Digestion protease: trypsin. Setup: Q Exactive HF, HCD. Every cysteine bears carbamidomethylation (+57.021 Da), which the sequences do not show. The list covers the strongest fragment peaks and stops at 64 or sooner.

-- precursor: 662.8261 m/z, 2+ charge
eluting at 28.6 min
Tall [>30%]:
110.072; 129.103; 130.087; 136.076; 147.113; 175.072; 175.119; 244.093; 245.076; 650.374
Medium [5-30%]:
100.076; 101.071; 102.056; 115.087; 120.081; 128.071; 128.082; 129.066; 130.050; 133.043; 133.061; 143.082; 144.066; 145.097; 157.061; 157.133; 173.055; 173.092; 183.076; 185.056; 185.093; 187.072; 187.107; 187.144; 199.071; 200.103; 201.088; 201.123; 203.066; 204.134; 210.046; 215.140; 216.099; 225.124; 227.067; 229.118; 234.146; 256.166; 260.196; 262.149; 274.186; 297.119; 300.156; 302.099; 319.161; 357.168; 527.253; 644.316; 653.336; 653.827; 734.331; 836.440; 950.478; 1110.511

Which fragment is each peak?
102.056 immonium E | 110.072 immonium H | 133.043 immonium C(cam) | 175.119 y1 | 187.144 a2 | 215.140 b2 | 274.186 y2 | 650.374 y6 | 653.827 p-H2O 2+ | 836.440 y8 | 950.478 y9 | 1110.511 y10

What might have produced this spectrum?
LTCNGEPAAHVR 99%

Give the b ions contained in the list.
b2.